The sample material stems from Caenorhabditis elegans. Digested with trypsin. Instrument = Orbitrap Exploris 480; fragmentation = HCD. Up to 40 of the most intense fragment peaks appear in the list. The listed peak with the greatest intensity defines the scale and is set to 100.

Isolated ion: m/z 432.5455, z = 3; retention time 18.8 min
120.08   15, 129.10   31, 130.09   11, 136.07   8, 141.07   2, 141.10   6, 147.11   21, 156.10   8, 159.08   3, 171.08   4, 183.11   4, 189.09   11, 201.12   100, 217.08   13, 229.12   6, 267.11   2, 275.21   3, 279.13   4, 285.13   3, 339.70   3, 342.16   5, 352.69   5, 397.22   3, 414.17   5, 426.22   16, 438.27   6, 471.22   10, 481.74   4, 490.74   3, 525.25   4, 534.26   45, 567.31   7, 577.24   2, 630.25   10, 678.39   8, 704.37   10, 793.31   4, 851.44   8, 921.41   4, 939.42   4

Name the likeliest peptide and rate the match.
DISEFHEYKK, firm

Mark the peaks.
imm. F 120.08
y1-H2O 129.10
y1-NH3 130.09
imm. Y 136.07
y1 147.11
int(SE-CO) 189.09
a2 201.12
int(SE) 217.08
b2 229.12
int(HE) 267.11
y2 275.21
int(FH) 285.13
y5 2+ 352.69
int(EFH) 414.17
y6 2+ 426.22
y3 438.27
y7-H2O 2+ 481.74
y7 2+ 490.74
y8-H2O 2+ 525.25
y8 2+ 534.26
y4 567.31
int(FHEY) 577.24
y5 704.37
y6 851.44

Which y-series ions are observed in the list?
y1, y2, y3, y4, y5, y6, y7 and y8.

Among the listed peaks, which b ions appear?
b2.

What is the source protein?
Ribosome-binding protein 1 (tcc-1, Q9GRZ9), residues 419 to 428.